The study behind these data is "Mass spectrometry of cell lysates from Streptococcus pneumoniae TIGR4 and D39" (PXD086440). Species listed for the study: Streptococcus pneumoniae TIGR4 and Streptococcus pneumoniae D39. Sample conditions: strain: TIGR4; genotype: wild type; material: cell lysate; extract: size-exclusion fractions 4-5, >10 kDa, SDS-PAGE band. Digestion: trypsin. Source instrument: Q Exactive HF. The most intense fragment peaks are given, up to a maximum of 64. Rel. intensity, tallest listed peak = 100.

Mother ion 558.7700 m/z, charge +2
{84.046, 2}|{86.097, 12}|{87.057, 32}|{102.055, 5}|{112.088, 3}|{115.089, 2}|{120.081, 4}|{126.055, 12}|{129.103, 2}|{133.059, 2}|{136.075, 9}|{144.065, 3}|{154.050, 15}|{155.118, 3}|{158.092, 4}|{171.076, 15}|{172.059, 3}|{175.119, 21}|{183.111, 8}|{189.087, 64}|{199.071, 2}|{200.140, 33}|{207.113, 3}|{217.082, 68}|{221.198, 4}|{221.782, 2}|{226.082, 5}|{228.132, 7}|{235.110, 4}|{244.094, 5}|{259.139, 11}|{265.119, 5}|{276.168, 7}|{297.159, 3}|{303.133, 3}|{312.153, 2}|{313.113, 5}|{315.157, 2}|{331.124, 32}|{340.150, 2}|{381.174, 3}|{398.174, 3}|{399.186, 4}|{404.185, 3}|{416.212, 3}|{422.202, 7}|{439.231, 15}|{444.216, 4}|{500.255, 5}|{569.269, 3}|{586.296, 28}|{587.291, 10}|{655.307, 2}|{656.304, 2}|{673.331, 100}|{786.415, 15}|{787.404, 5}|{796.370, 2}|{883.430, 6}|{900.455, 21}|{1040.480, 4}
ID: SENISFYTR
Match confidence: very high
Molecular formula: C49H73N13O17; Matched intensity: 83%; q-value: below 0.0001; Organism: Streptococcus pneumoniae; Observed mass: 1115.525 Da; Order not shown by the fragments: S1-E2
Assigned peaks:
imm E-H2O: 84.046
imm L/I: 86.097
imm N: 87.057
imm E: 102.055
imm R-NH3: 112.088
imm F: 120.081
imm Y: 136.075
y1-NH3: 158.092
y1: 175.119
a2: 189.087
b2-H2O: 199.071
internal NI-CO: 200.140
internal SF-CO: 207.113
b2: 217.082
internal EN-H2O: 226.082
internal NI: 228.132
internal SF: 235.110
internal EN: 244.094
y2-NH3: 259.139
internal YT: 265.119
y2: 276.168
a3: 303.133
b3-H2O: 313.113
b3: 331.124
internal SFY: 398.174
a4: 416.212
y3-NH3: 422.202
y3: 439.231
b4: 444.216
y4-NH3: 569.269
y4: 586.296
y5-H2O: 655.307
y5-NH3: 656.304
y5: 673.331
y6: 786.415
y7-NH3: 883.430
y7: 900.455